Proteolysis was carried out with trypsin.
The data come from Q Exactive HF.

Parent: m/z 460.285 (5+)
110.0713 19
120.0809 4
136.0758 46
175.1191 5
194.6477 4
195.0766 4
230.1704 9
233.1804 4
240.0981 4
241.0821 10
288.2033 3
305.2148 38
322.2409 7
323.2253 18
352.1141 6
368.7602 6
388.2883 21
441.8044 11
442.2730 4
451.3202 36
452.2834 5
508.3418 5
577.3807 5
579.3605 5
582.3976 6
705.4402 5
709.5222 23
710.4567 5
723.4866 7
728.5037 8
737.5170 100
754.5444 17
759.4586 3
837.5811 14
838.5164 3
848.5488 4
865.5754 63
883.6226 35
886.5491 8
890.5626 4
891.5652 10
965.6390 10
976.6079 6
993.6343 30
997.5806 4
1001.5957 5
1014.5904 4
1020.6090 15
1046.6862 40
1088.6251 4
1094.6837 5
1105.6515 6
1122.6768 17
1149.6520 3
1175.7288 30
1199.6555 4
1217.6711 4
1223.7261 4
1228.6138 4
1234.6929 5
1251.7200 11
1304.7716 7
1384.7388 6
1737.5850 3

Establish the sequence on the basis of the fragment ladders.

The neutral mass of the precursor (m/z 460.285, 5+) is 2296.389 Da.

y series (read from the C-terminus; start 19.018, water plus a proton):
y1 451.3202: +432.3024 = K(+304.21)
y2 883.6226: +432.3024 = K(+304.21)
y3 1046.6862: +163.0636 = Y
y4 1175.7288: +129.0426 = E
y5 1304.7716: +129.0428 = E
Subtract the last y ion from the whole peptide (MH+): 992.62 = a gap that this step does not resolve

The b ions, taken from the N-terminus, build up from a proton (1.007):
b1 737.5170: +736.5097 = K(+304.21) with the terminal +304.21
b2 865.5754: +128.0584 = Q
b3 993.6343: +128.0589 = Q
b4 1122.6768: +129.0425 = E
b5 1251.7200: +129.0432 = E
The whole peptide (MH+ - H2O) lies 1027.67 above the last b ion, matching a gap that this step does not resolve

Spectrum assigned to (tmtpro)-K(tmtpro)QQEEYK(tmtpro)K(tmtpro) (calc. 2296.390 Da).

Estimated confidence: near certain, 99%
Peak labels: 136.0758 = Y immonium, 305.2148 = intact tag, 451.3202 = y1, 579.3605 = y4-H2O^2, 709.5222 = a1, 737.5170 = b1, 837.5811 = a2, 848.5488 = b2-NH3, 865.5754 = b2, 883.6226 = y2, 965.6390 = a3, 976.6079 = b3-NH3, 993.6343 = b3, 1046.6862 = y3, 1094.6837 = a4, 1105.6515 = b4-NH3, 1122.6768 = b4, 1175.7288 = y4, 1223.7261 = a5, 1234.6929 = b5-NH3, 1251.7200 = b5, 1304.7716 = y5